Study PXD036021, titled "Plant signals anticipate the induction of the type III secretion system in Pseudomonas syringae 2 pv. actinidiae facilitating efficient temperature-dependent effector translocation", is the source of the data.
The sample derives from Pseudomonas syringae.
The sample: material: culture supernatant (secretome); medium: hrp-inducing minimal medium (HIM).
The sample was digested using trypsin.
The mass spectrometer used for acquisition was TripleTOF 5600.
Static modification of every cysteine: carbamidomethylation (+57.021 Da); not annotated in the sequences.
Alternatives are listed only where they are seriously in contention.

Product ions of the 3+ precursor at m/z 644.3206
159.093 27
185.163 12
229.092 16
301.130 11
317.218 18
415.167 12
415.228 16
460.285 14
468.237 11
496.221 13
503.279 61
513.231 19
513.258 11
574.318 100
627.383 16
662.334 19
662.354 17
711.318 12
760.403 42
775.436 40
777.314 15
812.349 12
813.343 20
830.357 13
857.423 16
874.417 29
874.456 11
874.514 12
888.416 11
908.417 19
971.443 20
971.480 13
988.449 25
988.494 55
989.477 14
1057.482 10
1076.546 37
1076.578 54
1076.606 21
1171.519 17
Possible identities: {"NGNNLDTTINNWAGEVAK": "very likely"}
Molecular formula: C81H127N25O30
Precursor error: +11.3 ppm
Share of listed intensity explained: 52%
Cleavages seen: 7 of 17
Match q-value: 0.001
Observed mass: 1929.940 Da
Order not fixed by the main ion series: N1-T8, G14-E15, V16-K18
Assignments: 317.218 y(3), 503.279 y(5), 574.318 y(6), 760.403 y(7), 874.456 y(8), 988.494 y(9), 830.357 b(8), 1057.482 b(10), 1171.519 b(11), 857.423 y(8)-NH3, 971.443 y(9)-NH3, 496.221 b(5)-NH3, 711.318 b(7)-H2O, 812.349 b(8)-H2O, 813.343 b(8)-NH3, 229.092 int. NN, 301.130 int. NW, 159.093 imm(W)